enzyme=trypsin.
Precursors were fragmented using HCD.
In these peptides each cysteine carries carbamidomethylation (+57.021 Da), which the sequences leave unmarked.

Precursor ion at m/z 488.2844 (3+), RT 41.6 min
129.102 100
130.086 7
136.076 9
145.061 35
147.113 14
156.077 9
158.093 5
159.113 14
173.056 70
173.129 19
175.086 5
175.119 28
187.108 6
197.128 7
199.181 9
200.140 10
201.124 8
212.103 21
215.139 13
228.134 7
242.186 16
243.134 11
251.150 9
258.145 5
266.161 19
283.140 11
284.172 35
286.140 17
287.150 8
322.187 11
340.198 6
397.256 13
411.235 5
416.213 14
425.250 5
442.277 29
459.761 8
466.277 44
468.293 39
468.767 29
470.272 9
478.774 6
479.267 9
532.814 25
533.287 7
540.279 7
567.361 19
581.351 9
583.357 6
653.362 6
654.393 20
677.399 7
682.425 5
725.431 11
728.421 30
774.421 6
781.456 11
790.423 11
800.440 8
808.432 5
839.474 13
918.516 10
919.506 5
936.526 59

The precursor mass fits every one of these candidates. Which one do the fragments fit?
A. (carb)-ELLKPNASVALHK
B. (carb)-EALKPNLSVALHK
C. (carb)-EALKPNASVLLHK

A - (carb)-ELLKPNASVALHK. b and y ions with a match: 13 for A, 7 for B and 4 for C.

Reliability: very strong
Annotation:
y1-H2O 129.10
y1-NH3 130.09
a1 145.06
y1 147.11
internal SV-CO 159.11
b1 173.06
internal SV 187.11
internal PN 212.10
internal LK 242.19
internal LH 251.15
a2 258.15
y2-H2O 266.16
internal PNA 283.14
y2 284.17
b2 286.14
internal ALH 322.19
internal KPN 340.20
y3 397.26
y8-H2O++ 411.24
y9-H2O++ 459.76
y4 468.29
y9++ 468.77
y10++ 532.81
internal PNASVA 540.28
y5 567.36
y6 654.39
y7 725.43
y8 839.47
y9-H2O 918.52
y9-NH3 919.51
y9 936.53